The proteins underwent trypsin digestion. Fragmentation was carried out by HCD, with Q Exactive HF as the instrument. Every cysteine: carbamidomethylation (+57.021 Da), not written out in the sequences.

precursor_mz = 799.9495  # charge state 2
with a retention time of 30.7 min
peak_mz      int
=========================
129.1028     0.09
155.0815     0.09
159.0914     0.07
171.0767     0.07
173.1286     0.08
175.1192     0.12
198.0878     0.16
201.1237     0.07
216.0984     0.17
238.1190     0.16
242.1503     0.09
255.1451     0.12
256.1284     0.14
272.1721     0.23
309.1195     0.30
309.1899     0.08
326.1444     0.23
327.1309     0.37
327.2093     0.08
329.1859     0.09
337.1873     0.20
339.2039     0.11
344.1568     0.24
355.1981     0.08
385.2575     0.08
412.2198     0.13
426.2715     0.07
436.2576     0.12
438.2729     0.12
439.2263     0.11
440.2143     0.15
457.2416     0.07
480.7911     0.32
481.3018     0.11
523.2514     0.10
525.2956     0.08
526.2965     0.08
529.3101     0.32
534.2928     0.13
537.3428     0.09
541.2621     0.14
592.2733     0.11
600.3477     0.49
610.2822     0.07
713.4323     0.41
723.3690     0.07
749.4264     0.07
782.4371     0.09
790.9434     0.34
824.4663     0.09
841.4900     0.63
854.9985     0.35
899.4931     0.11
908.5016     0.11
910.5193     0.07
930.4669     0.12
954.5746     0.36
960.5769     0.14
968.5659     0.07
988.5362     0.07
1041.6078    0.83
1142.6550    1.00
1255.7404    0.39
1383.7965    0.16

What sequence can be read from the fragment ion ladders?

Neutral precursor mass: 1597.884 Da, from m/z 799.9495 at charge 2+.

Stepping through the y ions from the C-terminus, beginning from water plus a proton (19.018):
y1 175.1192: +156.1014 = R
y2 272.1721: +97.0529 = P
y3 385.2575: +113.0854 = L/I
y5 529.3101: +144.0526 = a gap consistent with G + S
y6 600.3477: +71.0376 = A
y7 713.4323: +113.0846 = L/I
y8 841.4900: +128.0577 = Q
y9 954.5746: +113.0846 = L/I
y10 1041.6078: +87.0332 = S
y11 1142.6550: +101.0472 = T
y12 1255.7404: +113.0854 = L/I
y13 1383.7965: +128.0561 = Q
Subtract the last y ion from the whole peptide (MH+): 215.10 = a gap consistent with N + T, or Q + S

b ladder, read from the N-terminal end, beginning with a proton (1.007):
b2 216.0984: +215.0911 = a gap consistent with N + T, or Q + S
b3 344.1568: +128.0584 = Q
b4 457.2416: +113.0848 = L/I

Partial sequence: [215.0911]QLTSLQLA[144.0526]LPR. I and L are not distinguished.

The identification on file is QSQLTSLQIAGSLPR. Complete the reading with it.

- QS: calculated 215.091, observed 215.0911
- GS: calculated 144.053, observed 144.0526
Calculated mass 1597.879 Da; observed 1597.884 Da.

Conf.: 0.99
Peak labels: [(173.1286, "internal-SL-CO"), (175.1192, "y1"), (198.0878, "b2-H2O"), (201.1237, "internal-SL"), (216.0984, "b2"), (242.1503, "internal-QL"), (255.1451, "y2-NH3"), (272.1721, "y2"), (326.1444, "b3-H2O"), (327.1309, "b3-NH3"), (344.1568, "b3"), (355.1981, "internal-GSLP"), (385.2575, "y3"), (426.2715, "internal-LQIA"), (439.2263, "b4-H2O"), (440.2143, "b4-NH3"), (457.2416, "b4"), (529.3101, "y5"), (541.2621, "b5-NH3"), (600.3477, "y6"), (713.4323, "y7"), (790.9434, "parent-H2O(2+)"), (824.4663, "y8-NH3"), (841.4900, "y8"), (954.5746, "y9"), (1041.6078, "y10"), (1142.6550, "y11"), (1255.7404, "y12"), (1383.7965, "y13")]